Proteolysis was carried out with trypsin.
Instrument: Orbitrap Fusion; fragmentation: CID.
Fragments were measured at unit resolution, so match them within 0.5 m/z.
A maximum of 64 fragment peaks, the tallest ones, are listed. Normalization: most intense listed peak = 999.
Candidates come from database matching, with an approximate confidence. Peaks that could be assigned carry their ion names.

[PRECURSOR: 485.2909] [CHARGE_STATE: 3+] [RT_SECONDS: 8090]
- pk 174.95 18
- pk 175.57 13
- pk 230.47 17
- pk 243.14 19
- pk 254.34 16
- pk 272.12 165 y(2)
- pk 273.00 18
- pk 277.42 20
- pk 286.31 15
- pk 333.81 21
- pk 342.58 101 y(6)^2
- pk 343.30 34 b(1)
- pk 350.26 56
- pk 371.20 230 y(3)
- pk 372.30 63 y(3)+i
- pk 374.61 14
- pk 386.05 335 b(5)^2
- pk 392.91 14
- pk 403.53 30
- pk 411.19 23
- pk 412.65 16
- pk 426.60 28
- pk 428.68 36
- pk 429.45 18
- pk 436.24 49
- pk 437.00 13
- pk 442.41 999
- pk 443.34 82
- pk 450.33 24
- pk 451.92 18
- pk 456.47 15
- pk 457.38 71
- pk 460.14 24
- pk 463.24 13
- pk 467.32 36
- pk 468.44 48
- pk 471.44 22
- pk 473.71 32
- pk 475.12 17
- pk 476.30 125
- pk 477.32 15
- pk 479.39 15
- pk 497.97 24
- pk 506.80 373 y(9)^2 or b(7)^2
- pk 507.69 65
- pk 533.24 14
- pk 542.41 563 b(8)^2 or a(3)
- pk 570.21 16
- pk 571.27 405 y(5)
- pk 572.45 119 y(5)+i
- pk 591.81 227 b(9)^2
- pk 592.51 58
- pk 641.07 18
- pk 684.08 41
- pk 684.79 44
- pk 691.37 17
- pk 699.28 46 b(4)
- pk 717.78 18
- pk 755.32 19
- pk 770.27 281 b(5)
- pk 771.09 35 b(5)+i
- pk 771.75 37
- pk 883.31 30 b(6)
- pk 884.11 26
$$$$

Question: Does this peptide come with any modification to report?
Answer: Yes, it is modified: a TMT 6/10/11-plex tag on the N-terminus.

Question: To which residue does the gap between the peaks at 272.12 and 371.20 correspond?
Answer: Spacing 99.08 -> valine (V), residue mass 99.07.

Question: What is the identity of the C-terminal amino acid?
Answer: R, that is, arginine.

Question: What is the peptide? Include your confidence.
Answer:
1. [TMT6plex]-LVQEALEAVPR, 99%